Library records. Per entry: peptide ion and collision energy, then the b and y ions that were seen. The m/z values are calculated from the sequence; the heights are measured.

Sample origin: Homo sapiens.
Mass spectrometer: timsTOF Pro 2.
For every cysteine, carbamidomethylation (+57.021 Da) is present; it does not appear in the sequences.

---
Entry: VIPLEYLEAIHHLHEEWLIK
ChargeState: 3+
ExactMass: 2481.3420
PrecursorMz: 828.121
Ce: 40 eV
peaks:
  - {mz: 1030.53, intensity: 100, ann: "y16++"}
  - {mz: 966.01, intensity: 62, ann: "y15++"}
  - {mz: 884.48, intensity: 59, ann: "y14++"}
  - {mz: 1067.59, intensity: 48, ann: "y8"}
  - {mz: 827.94, intensity: 47, ann: "y13++"}
  - {mz: 534.30, intensity: 45, ann: "y8++"}
  - {mz: 671.36, intensity: 45, ann: "y10++"}
  - {mz: 409.23, intensity: 44, ann: "y6++"}
  - {mz: 373.28, intensity: 43, ann: "y3"}
  - {mz: 1087.08, intensity: 39, ann: "y17++"}
  - {mz: 715.40, intensity: 34, ann: "b6"}
  - {mz: 1135.60, intensity: 33, ann: "y18++"}
  - {mz: 688.40, intensity: 31, ann: "y5"}
  - {mz: 1341.71, intensity: 28, ann: "y10"}
  - {mz: 1168.63, intensity: 22, ann: "b19++"}

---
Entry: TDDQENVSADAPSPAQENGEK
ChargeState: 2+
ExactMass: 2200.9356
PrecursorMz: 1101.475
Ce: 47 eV
peaks:
  - {mz: 333.18, intensity: 100, ann: "y3"}
  - {mz: 276.16, intensity: 81, ann: "y2"}
  - {mz: 589.21, intensity: 77, ann: "b5"}
  - {mz: 332.11, intensity: 73, ann: "b3"}
  - {mz: 872.41, intensity: 73, ann: "y8"}
  - {mz: 802.32, intensity: 54, ann: "b7"}
  - {mz: 703.25, intensity: 51, ann: "b6"}
  - {mz: 576.26, intensity: 50, ann: "y5"}
  - {mz: 1056.50, intensity: 45, ann: "y10"}
  - {mz: 1242.56, intensity: 39, ann: "y12"}
  - {mz: 1127.53, intensity: 32, ann: "y11"}
  - {mz: 1146.45, intensity: 31, ann: "b11"}
  - {mz: 889.35, intensity: 28, ann: "b8"}
  - {mz: 1313.60, intensity: 15, ann: "y13"}

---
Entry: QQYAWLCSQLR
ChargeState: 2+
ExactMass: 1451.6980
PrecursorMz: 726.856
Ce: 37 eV
peaks:
  - {mz: 416.26, intensity: 100, ann: "y3"}
  - {mz: 776.41, intensity: 94, ann: "y6"}
  - {mz: 962.49, intensity: 86, ann: "y7"}
  - {mz: 1196.59, intensity: 57, ann: "y9"}
  - {mz: 1033.52, intensity: 54, ann: "y8"}
  - {mz: 663.32, intensity: 49, ann: "y5"}

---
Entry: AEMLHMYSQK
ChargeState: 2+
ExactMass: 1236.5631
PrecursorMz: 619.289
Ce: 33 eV
peaks:
  - {mz: 525.27, intensity: 100, ann: "y4"}
  - {mz: 582.27, intensity: 94, ann: "b5"}
  - {mz: 793.37, intensity: 85, ann: "y6"}
  - {mz: 656.31, intensity: 74, ann: "y5"}
  - {mz: 332.13, intensity: 72, ann: "b3"}
  - {mz: 713.31, intensity: 64, ann: "b6"}
  - {mz: 1037.49, intensity: 52, ann: "y8"}
  - {mz: 876.37, intensity: 50, ann: "b7"}
  - {mz: 906.45, intensity: 43, ann: "y7"}
  - {mz: 445.21, intensity: 41, ann: "b4"}

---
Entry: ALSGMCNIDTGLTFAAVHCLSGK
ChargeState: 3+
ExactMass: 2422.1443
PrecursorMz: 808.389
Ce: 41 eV
peaks:
  - {mz: 471.74, intensity: 100, ann: "y9++"}
  - {mz: 1120.48, intensity: 97, ann: "b11"}
  - {mz: 982.47, intensity: 65, ann: "y18++"}
  - {mz: 680.86, intensity: 62, ann: "y13++"}
  - {mz: 436.23, intensity: 60, ann: "y8++"}
  - {mz: 871.45, intensity: 60, ann: "y8"}
  - {mz: 291.17, intensity: 55, ann: "y3"}
  - {mz: 652.34, intensity: 54, ann: "y12++"}
  - {mz: 1076.50, intensity: 53, ann: "y20++"}
  - {mz: 1089.55, intensity: 50, ann: "y10"}
  - {mz: 845.44, intensity: 49, ann: "y16++"}
  - {mz: 731.38, intensity: 48, ann: "y14++"}
  - {mz: 595.80, intensity: 48, ann: "y11++"}
  - {mz: 404.25, intensity: 45, ann: "y4"}
  - {mz: 800.41, intensity: 45, ann: "y7"}
  - {mz: 272.16, intensity: 44, ann: "b3"}
  - {mz: 564.28, intensity: 44, ann: "y5"}
  - {mz: 701.34, intensity: 44, ann: "y6"}
  - {mz: 902.46, intensity: 43, ann: "y17++"}
  - {mz: 1120.02, intensity: 42, ann: "y21++"}
  - {mz: 545.28, intensity: 37, ann: "y10++"}
  - {mz: 1063.45, intensity: 35, ann: "b10"}
  - {mz: 185.13, intensity: 34, ann: "b2"}
  - {mz: 788.89, intensity: 30, ann: "y15++"}
  - {mz: 942.48, intensity: 30, ann: "y9"}
  - {mz: 1303.68, intensity: 30, ann: "y12"}
  - {mz: 847.38, intensity: 26, ann: "b8"}
  - {mz: 962.41, intensity: 23, ann: "b9"}
  - {mz: 1360.70, intensity: 20, ann: "y13"}
  - {mz: 620.25, intensity: 17, ann: "b6"}
  - {mz: 734.30, intensity: 16, ann: "b7"}
  - {mz: 1190.60, intensity: 13, ann: "y11"}
  - {mz: 1576.78, intensity: 11, ann: "y15"}

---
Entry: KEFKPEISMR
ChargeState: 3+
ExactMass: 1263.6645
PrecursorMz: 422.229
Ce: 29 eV
peaks:
  - {mz: 732.37, intensity: 100, ann: "y6"}
  - {mz: 533.31, intensity: 80, ann: "b4"}
  - {mz: 506.28, intensity: 75, ann: "y4"}
  - {mz: 635.32, intensity: 38, ann: "y5"}
  - {mz: 393.19, intensity: 20, ann: "y3"}

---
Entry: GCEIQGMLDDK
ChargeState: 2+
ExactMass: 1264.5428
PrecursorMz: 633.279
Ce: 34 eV
peaks:
  - {mz: 377.17, intensity: 100, ann: "y3"}
  - {mz: 806.37, intensity: 59, ann: "y7"}
  - {mz: 678.31, intensity: 48, ann: "y6"}
  - {mz: 919.46, intensity: 45, ann: "y8"}
  - {mz: 1048.50, intensity: 45, ann: "y9"}
  - {mz: 490.25, intensity: 42, ann: "y4"}
  - {mz: 347.10, intensity: 35, ann: "b3"}
  - {mz: 645.27, intensity: 33, ann: "b6"}
  - {mz: 262.14, intensity: 31, ann: "y2"}
  - {mz: 460.19, intensity: 30, ann: "b4"}
  - {mz: 621.29, intensity: 21, ann: "y5"}
  - {mz: 218.06, intensity: 6, ann: "b2"}

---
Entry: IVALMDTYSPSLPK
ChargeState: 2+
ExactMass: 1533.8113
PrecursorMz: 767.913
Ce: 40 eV
peaks:
  - {mz: 1007.50, intensity: 100, ann: "y9"}
  - {mz: 892.48, intensity: 84, ann: "y8"}
  - {mz: 397.28, intensity: 79, ann: "b4"}
  - {mz: 643.35, intensity: 69, ann: "b6"}
  - {mz: 444.28, intensity: 57, ann: "y4"}
  - {mz: 357.25, intensity: 53, ann: "y3"}
  - {mz: 541.33, intensity: 51, ann: "y5"}
  - {mz: 1091.54, intensity: 47, ann: "b10"}
  - {mz: 628.37, intensity: 43, ann: "y6"}
  - {mz: 1138.54, intensity: 43, ann: "y10"}
  - {mz: 284.20, intensity: 40, ann: "b3"}
  - {mz: 1322.67, intensity: 30, ann: "y12"}
  - {mz: 1251.63, intensity: 29, ann: "y11"}
  - {mz: 994.49, intensity: 29, ann: "b9"}
  - {mz: 791.43, intensity: 25, ann: "y7"}
  - {mz: 907.46, intensity: 6, ann: "b8"}

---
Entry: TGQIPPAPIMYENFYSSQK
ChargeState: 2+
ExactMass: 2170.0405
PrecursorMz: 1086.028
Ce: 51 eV
peaks:
  - {mz: 400.22, intensity: 100, ann: "b4"}
  - {mz: 665.36, intensity: 96, ann: "b7"}
  - {mz: 287.14, intensity: 93, ann: "b3"}
  - {mz: 362.20, intensity: 69, ann: "y3"}
  - {mz: 612.30, intensity: 61, ann: "y5"}